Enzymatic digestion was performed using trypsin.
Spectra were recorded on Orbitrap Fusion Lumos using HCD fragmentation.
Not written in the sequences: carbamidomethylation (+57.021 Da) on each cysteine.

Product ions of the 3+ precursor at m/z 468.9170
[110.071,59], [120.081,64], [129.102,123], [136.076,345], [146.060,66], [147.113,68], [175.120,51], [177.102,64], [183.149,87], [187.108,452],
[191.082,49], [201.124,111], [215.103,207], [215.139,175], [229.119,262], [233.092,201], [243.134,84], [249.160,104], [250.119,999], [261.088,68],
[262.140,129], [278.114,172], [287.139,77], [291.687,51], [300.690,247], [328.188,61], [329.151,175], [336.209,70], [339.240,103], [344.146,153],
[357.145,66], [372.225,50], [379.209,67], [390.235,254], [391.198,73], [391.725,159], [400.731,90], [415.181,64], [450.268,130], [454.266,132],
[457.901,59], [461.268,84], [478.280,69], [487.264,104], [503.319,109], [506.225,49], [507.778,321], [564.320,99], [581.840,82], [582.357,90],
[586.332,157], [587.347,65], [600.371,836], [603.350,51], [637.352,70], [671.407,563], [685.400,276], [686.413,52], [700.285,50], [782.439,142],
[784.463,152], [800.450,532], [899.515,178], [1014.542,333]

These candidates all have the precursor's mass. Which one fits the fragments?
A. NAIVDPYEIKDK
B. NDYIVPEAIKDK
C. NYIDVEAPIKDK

NYIDVEAPIKDK, choice C.

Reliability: 99%
Annotation: 129.102 y1-H2O, 136.076 imm Y, 147.113 y1, 187.108 y3-NH3^2, 201.124 internal ID-CO, 215.103 internal DV, 229.119 internal ID, 250.119 a2, 261.088 b2-NH3, 262.140 y2, 278.114 b2, 291.687 y5-H2O^2, 300.690 y5^2, 328.188 internal IDV, 336.209 y6^2, 339.240 internal PIK, 344.146 internal DVE, 372.225 y3-H2O, 390.235 y3, 391.198 b3, 391.725 y7-H2O^2, 400.731 y7^2, 415.181 internal DVEA, 450.268 y8^2, 454.266 internal PIKD, 503.319 y4, 506.225 b4, 507.778 y9^2, 564.320 y10^2, 582.357 y5-H2O, 600.371 y5, 671.407 y6, 782.439 y7-H2O, 800.450 y7, 899.515 y8, 1014.542 y9